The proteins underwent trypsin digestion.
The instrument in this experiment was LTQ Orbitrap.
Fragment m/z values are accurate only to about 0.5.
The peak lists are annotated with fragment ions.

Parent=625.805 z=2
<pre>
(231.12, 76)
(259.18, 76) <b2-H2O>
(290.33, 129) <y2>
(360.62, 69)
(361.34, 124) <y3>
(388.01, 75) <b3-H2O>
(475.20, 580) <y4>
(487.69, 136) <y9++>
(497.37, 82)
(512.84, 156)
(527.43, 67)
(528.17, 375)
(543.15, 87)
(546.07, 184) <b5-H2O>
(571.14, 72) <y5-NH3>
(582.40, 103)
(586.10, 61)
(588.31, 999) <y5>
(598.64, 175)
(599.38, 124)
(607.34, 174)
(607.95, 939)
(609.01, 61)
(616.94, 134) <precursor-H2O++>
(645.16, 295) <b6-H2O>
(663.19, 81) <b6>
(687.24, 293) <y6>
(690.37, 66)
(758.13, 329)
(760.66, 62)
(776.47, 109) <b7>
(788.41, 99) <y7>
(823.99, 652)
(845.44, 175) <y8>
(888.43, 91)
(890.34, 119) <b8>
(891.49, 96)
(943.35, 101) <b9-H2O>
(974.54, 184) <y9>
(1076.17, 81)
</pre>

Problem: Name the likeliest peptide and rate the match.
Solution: EFEGTVLNADR
Assignment confidence: almost certain

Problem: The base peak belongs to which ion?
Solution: You are looking at y5 at m/z 588.31, which corresponds to the last 5 residues (LNADR), charge 1+.

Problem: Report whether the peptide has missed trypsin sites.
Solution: Zero.